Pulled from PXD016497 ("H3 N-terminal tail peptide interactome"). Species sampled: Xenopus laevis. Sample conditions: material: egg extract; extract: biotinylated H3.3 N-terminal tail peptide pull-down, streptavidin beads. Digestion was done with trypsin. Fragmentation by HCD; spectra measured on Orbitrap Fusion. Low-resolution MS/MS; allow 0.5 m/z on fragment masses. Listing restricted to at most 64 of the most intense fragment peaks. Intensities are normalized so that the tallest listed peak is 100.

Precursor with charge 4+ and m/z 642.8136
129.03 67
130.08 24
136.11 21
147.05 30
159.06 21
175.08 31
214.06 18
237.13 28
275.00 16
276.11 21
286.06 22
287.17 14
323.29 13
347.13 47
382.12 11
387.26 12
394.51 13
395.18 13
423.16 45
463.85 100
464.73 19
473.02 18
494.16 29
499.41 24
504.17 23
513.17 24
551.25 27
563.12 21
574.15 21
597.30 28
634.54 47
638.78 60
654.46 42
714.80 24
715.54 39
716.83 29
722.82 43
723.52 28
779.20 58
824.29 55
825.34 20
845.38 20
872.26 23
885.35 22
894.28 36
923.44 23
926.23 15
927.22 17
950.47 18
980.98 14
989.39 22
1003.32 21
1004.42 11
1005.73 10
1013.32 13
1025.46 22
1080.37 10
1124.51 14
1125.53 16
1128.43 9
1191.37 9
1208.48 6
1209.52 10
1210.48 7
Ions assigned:
  175.08 y1
  276.11 y2
  347.13 y3
  494.16 y4
  779.20 y7
  894.28 y8
  1080.37 y10
  1208.48 y11
  654.46 y12^2
  722.82 y13^2
  286.06 b2
  423.16 b3
  926.23 b8
  463.85 b8^2
  1025.46 b9
  513.17 b9^2
  1124.51 b10
  980.98 b18^2
  395.18 a3
Putative IDs:
* ERHPGSFDVVHVKDAN[+0.9840]GNNFATR 50%
* ERHPGSFDVVHVKDANGN[+0.9840]NFATR 30%
* ERHPGSFDVVHVKDANGNN[+0.9840]FATR 15%
Too few site-determining ions to place the modification firmly.